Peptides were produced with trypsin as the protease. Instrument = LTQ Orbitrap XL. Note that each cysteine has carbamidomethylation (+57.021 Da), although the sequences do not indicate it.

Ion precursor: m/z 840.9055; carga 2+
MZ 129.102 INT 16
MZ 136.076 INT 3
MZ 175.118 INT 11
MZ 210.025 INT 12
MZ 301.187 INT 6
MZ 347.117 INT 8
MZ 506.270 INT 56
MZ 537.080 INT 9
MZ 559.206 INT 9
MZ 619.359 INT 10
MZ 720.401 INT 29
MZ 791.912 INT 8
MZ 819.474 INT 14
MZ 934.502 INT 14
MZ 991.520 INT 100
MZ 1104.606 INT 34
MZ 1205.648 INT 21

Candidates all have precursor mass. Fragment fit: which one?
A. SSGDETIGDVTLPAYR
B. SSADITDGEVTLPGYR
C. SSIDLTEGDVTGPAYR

Which one? A, SSGDETIGDVTLPAYR. Matches (b and y ions) = 10 for A, 3 for B and 2 for C.

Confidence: very strong, 99%
Assignments: 175.12: y1; 506.27: y4; 619.36: y5; 720.40: y6; 819.47: y7; 934.50: y8; 991.52: y9; 1104.61: y10; 1205.65: y11; 347.12: b4; 559.21: b6-H2O; 136.08: Y immonium